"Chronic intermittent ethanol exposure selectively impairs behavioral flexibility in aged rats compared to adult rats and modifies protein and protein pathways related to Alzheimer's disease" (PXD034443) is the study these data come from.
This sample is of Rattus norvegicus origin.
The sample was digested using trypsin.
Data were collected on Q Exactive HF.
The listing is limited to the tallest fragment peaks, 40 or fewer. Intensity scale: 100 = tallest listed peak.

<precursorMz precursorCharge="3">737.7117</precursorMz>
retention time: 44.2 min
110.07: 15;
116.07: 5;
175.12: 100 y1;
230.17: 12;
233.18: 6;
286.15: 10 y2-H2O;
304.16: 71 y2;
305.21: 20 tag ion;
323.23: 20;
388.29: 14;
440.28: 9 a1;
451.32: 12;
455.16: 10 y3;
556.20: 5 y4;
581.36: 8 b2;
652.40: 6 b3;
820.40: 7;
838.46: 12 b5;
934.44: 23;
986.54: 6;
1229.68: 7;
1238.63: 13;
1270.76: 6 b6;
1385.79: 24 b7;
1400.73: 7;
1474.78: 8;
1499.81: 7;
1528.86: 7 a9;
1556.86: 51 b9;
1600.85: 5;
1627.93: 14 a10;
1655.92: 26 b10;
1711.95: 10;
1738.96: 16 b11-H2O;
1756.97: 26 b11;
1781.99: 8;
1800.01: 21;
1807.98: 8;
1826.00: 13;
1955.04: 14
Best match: (+304.21)-YLAADK(+304.21)DGNVTC(+47.98)ER, good
Modifications: a TMTpro tag on the N-terminus, a TMTpro tag on K6 and trioxidation on C12
Monoisotopic mass: 2210.1134 Da
Precursor error: -0.1 ppm
Cleavages seen: 10 of 13
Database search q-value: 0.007
Source protein: Fascin (Fscn1, P85845)
Protein positions: 69-82
Species: Rattus norvegicus